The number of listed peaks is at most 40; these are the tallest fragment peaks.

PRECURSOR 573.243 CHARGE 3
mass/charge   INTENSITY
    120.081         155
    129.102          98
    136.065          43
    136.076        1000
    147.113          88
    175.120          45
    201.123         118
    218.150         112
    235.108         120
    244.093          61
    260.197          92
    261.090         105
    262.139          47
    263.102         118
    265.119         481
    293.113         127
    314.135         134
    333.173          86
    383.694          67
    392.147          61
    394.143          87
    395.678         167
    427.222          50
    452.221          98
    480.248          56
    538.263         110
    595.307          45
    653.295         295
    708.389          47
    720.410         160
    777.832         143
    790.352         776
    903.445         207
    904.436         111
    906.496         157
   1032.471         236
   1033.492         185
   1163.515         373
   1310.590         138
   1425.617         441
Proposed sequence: YEDFMEIHDEYAR
ID confidence: firm
Elemental formula: C76H104N18O26S | Bonds covered: 10 of 12 | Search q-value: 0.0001
What each peak is:
120.08 → imm(F)
136.08 → imm(Y)
175.12 → y1
235.11 → YA internal
261.09 → ME internal
263.10 → DF internal
265.12 → a2
293.11 → b2
392.15 → EDF internal
394.14 → DFM internal
395.68 → y6 2+
452.22 → y7 2+
538.26 → y4
653.30 → y5
777.83 → y12 2+
790.35 → y6
903.45 → y7
1032.47 → y8
1163.52 → y9
1310.59 → y10
1425.62 → y11

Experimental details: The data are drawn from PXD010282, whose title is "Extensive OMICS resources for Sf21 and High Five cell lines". Organisms in this study: Spodoptera frugiperda and Trichoplusia ni. Recorded for this sample: strain: High Five; material: cells; extract: tryptic peptides, high pH reversed-phase prefractionated; method: MaxQuant Andromeda peak list, HCD FTMS. Enzyme used for proteolysis: trypsin. Processing: isotope clusters collapsed and converted to charge 1; other peaks left as measured.